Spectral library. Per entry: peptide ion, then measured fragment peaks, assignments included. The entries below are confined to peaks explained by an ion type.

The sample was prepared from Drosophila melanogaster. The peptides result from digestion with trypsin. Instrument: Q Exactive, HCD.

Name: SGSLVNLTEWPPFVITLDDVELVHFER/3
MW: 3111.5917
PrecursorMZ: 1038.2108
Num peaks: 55
110.072 7 H immonium
120.081 42 F immonium
159.092 39 W immonium
173.128 8 internal SL-CO
175.119 13 y1
187.107 11 internal DV-CO
187.144 6 internal LT-CO
197.128 9 internal LT-H2O
200.140 6 internal NL-CO
201.123 12 internal SL
214.082 11 b3-H2O
215.103 14 internal DV
215.138 6 internal LT
217.133 7 internal PF-CO
228.134 13 internal NL
232.092 22 b3
245.129 14 internal PF
286.139 6 y4-NH3²⁺
311.172 8 internal NLT-H2O
317.182 9 a4
327.167 27 b4-H2O
327.203 5 internal LVN
329.184 7 internal NLT
342.182 16 internal PPF
344.198 11 internal PFV
345.176 20 b4
426.239 6 b5-H2O
441.251 25 internal PPFV
451.231 8 y3
458.225 5 internal NLTE
541.258 11 b6-NH3
554.336 18 internal PPFVI
588.289 25 y4
654.352 7 b7-NH3
655.381 6 internal PPFVIT
671.377 9 b7
687.357 13 y5
800.446 10 y6
929.479 11 y7
965.014 5 y16²⁺
965.515 7 y16²⁺+i
1005.032 8 y17-NH3²⁺
1011.518 5 y8-NH3
1013.537 100 y17²⁺
1028.554 16 y8
1143.581 17 y9
1184.589 6 b11
1258.608 20 y10
1371.690 16 y11
1472.739 28 y12
1568.792 5 y13-NH3
1585.822 19 y13
1684.887 5 y14
1929.019 7 y16
2026.066 6 y17
Confidence: very likely